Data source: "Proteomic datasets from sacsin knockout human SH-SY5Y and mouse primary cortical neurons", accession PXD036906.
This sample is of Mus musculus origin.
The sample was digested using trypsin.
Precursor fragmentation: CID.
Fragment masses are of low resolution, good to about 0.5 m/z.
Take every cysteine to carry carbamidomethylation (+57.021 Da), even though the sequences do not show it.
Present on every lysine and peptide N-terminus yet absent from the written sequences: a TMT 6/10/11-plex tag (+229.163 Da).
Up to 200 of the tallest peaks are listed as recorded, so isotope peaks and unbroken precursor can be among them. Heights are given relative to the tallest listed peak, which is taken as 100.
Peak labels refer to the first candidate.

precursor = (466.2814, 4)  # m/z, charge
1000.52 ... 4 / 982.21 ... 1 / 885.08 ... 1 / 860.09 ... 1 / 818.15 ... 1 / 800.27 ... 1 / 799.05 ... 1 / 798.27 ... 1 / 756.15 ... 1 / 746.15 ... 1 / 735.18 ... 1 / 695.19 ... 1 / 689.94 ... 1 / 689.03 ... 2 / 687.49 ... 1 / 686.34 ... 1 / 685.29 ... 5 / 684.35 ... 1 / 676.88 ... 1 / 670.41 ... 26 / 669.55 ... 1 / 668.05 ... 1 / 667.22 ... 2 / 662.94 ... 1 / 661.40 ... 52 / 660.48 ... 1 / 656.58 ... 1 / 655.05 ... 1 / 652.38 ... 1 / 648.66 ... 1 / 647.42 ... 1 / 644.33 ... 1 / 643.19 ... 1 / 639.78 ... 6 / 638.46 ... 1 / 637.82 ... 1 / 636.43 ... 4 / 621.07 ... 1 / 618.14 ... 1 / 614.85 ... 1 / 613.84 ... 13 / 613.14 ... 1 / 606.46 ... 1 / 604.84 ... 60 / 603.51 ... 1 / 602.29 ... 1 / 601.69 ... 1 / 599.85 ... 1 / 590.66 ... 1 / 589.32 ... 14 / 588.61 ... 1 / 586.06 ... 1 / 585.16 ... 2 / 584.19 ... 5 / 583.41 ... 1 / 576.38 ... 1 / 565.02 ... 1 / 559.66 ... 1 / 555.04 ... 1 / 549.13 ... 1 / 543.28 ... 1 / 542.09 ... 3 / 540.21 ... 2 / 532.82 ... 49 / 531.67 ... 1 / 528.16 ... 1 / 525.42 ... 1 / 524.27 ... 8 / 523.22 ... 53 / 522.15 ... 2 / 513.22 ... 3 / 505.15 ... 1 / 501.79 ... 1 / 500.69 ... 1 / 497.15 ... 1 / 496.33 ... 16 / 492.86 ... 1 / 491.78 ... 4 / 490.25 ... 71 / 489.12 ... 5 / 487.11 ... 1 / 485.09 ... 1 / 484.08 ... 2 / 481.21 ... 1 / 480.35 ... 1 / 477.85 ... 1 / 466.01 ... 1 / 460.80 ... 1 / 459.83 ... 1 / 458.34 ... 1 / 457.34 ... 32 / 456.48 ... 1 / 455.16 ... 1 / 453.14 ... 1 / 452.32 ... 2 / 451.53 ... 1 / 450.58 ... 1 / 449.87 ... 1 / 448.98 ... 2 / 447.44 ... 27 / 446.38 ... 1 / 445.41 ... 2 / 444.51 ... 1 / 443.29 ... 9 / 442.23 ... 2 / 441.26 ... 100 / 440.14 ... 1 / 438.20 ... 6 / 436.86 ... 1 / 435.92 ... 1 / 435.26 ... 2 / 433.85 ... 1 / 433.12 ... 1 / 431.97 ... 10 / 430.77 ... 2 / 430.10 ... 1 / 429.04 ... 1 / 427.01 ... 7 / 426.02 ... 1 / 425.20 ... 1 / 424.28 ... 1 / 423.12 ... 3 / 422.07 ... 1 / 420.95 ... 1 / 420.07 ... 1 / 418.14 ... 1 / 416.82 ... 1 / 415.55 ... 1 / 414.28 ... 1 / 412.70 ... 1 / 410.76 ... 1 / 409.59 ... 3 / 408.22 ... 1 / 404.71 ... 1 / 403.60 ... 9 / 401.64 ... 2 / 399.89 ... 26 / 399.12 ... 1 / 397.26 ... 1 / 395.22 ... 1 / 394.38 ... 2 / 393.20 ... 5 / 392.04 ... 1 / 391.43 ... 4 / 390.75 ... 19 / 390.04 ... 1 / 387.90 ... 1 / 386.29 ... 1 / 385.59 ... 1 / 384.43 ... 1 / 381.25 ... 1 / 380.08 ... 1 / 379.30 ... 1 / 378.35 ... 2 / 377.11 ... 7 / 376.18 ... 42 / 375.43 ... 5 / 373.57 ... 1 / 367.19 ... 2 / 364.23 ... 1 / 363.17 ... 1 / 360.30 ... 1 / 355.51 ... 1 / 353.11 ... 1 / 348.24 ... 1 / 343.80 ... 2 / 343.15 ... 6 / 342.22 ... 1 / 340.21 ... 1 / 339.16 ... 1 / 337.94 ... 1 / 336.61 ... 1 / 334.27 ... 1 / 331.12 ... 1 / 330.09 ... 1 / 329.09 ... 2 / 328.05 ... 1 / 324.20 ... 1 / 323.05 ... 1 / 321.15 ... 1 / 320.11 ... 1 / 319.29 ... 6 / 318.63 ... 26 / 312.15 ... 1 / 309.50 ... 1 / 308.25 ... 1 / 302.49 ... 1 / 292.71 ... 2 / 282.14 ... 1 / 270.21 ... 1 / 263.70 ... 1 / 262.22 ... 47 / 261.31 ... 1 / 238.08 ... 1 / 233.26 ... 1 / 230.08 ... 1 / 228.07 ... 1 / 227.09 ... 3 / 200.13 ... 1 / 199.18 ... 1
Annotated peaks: y2++ at 262.22; y3++ at 318.63; b1+ at 343.15; y1+ at 376.18; y1+ M+1 at 377.11; b6-H2O++ at 390.75; b6++ at 399.89; y5++ at 431.97; b7++ at 443.29; y6++ at 489.12; b8-H2O++ at 491.78; b3+ at 513.22; y2+ at 523.22; y2+ M+1 at 524.27; y7++ at 532.82; b4+ at 584.19; b4+ M+1 at 585.16; y8++ at 589.32; b10-H2O++ at 604.84; b10++ at 613.84; y3+ at 636.43; y9++ at 639.78; b11-H2O++ at 661.40; b11++ at 670.41; b5+ at 685.29; b5+ M+1 at 686.34; b8+ at 1000.52
Match: IVAATLSDPELFK
Match confidence: near certain
Modified residues: only the fixed ones; Precursor mass error: -0.1 ppm; Bonds covered: 10 of 12; Protein match: Aspartate aminotransferase, cytoplasmic (Got1, P05201); Taxon: Mus musculus; Neutral mass: 1861.096 Da